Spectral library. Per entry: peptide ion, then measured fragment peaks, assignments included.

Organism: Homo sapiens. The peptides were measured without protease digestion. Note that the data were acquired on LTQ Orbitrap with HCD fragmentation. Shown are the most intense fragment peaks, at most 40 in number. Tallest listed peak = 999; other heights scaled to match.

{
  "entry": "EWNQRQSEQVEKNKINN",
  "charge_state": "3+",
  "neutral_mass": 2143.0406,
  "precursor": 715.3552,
  "mz": [129.102,133.061,157.060,230.076,247.102,270.122,288.133,298.117,602.322,651.311,669.319,671.331,671.667,677.340,693.361,693.553,693.755,693.956,702.364,702.570,702.969,704.004,706.352,706.554,709.346,709.679,730.417,842.429,857.938,859.462,892.932,906.451,914.961,940.471,940.967,949.475,958.530,1040.454,1058.461,1186.516],
  "h": [372,236,260,331,418,164,347,291,208,194,999,179,291,253,240,657,580,231,211,268,204,381,391,309,488,839,248,197,164,438,183,323,437,269,346,350,230,228,369,328],
  "annotation": ["","y1","","y2-NH3","y2","","a2","b2-H2O","y5","","","","","","","","","","","","","","","","prec-H2O^3","prec-NH3^3","y6","y7-NH3","y14^2","y7","b14^2","y15-NH3^2","y15^2","b15-H2O^2","b15-NH3^2","b15^2","y8","b8-H2O","b8","b9"]
}
Confidence in the match: near certain

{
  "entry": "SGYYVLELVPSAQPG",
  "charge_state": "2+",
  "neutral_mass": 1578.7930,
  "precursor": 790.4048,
  "mz": [136.075,173.091,185.091,209.091,238.118,256.128,273.154,283.139,284.123,308.123,342.201,356.191,356.216,366.175,384.156,384.186,443.191,453.175,455.286,471.185,483.254,525.232,539.245,542.258,552.243,556.270,570.253,638.316,655.340,665.327,683.337,762.401,784.385,794.368,812.380,897.467,907.453,911.447,925.463,1024.530],
  "h": [128,999,50,65,56,53,92,55,42,136,30,53,43,30,33,430,42,33,37,118,81,28,64,61,42,220,139,38,102,40,90,30,40,76,179,38,46,32,155,53],
  "annotation": ["imm(Y)","y2","int PS","","int PSA-H2O","int PSA","","y3-H2O","y3-NH3","b3","int VLE","","int LEL","","int GYY","int PSAQ","a4","b4-H2O","int VLEL","b4","","","y6-NH3","a5","b5-H2O","y6","b5","y7-NH3","y7","b6-H2O","b6","","a7","b7-H2O","b7","y9","b8-H2O","","b8","b9"]
}
Confidence in the match: near certain